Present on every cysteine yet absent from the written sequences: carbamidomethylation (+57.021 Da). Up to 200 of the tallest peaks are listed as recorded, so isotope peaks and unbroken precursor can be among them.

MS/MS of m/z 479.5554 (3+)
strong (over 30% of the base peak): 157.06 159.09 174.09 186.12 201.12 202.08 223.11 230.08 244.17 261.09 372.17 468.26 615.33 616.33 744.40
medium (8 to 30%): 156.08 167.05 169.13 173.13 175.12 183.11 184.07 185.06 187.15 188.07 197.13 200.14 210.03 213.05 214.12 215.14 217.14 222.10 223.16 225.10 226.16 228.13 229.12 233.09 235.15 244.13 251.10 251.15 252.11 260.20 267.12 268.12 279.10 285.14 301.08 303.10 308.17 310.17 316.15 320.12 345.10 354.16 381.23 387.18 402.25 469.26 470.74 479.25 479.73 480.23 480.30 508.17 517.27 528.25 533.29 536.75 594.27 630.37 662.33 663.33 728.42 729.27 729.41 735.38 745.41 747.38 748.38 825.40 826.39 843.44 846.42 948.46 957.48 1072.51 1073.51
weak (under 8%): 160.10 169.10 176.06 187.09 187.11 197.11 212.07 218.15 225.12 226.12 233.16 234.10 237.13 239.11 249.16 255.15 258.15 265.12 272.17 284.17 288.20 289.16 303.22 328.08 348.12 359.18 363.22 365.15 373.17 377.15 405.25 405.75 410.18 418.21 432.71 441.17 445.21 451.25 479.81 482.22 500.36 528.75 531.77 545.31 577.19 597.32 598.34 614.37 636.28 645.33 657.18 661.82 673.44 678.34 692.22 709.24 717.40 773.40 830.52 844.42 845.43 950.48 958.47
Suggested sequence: NSYDNDLFSHPK - 0.99
Modifications: none | Elemental formula: C63H89N17O22 | Bonds covered: 10 of 11 | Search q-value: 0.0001 | Residues the ladder does not order: P11-K12
Assigned peaks:
* 174.09 = a2
* 184.07 = b2-H2O
* 185.06 = b2-NH3
* 202.08 = b2
* 226.12 = y4-NH3++
* 226.16 = y2-H2O
* 244.17 = y2
* 308.17 = y5++
* 345.10 = DND internal
* 348.12 = b3-NH3
* 354.16 = FSH-H2O internal
* 363.22 = y3-H2O
* 365.15 = b3
* 372.17 = FSH internal
* 373.17 = FSH internal M+1
* 381.23 = y3
* 468.26 = y4
* 469.26 = y4 M+1
* 508.17 = YDND internal
* 528.25 = y9-NH3++
* 528.75 = y9-NH3++ M+1
* 536.75 = y9++
* 577.19 = b5-NH3
* 597.32 = y5-H2O
* 615.33 = y5
* 616.33 = y5 M+1
* 661.82 = y11++
* 692.22 = b6-NH3
* 709.24 = b6
* 728.42 = y6
* 843.44 = y7
* 957.48 = y8
* 1072.51 = y9
* 1073.51 = y9 M+1

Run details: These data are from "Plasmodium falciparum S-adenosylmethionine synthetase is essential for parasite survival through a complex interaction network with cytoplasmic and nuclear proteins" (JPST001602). The protease used was trypsin. Fragmentation: HCD.